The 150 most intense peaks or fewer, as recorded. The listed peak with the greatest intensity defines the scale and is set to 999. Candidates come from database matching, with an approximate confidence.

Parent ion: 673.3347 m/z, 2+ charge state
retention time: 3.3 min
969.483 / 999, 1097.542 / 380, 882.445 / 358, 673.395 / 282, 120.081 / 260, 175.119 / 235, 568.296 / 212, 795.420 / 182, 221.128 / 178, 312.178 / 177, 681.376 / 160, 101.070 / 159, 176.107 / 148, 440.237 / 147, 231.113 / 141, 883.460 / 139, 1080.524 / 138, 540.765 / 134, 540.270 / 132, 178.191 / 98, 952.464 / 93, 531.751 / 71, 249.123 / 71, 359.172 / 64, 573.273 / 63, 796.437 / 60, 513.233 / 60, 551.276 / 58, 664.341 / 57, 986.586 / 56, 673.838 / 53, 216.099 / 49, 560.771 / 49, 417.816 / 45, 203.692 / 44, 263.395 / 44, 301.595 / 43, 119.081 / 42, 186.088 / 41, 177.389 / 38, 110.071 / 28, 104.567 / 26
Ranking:
- FTQSSNLQQHR (99%)
PTMs: none
Elemental formula: C56H88N20O19
Monoisotopic mass: 1344.6535 Da
Error: +1.0 ppm
Intensity explained: 74%
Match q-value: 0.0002
Observed mass: 1344.655 Da
Residues the ladder does not order: F1-T2
Annotated peaks:
mz,ion
969.48,y(8)
1097.54,y(9)
882.45,y(7)
120.08,imm(F)
175.12,y(1)
568.30,y(4)
795.42,y(6)
221.13,a(2)
312.18,y(2)
681.38,y(5)
101.07,imm(Q)
440.24,y(3)
231.11,b(2)-H2O
1080.52,y(9)-NH3
540.77,y(9)-NH3²⁺
540.27,y(9)-H2O²⁺
952.46,y(8)-NH3
249.12,b(2)
359.17,b(3)-H2O
216.10,internal-QS
110.07,imm(H)

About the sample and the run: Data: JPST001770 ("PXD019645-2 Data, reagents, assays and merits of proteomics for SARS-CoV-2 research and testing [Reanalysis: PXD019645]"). Digestion enzyme: trypsin. Data were collected on Orbitrap Fusion Lumos.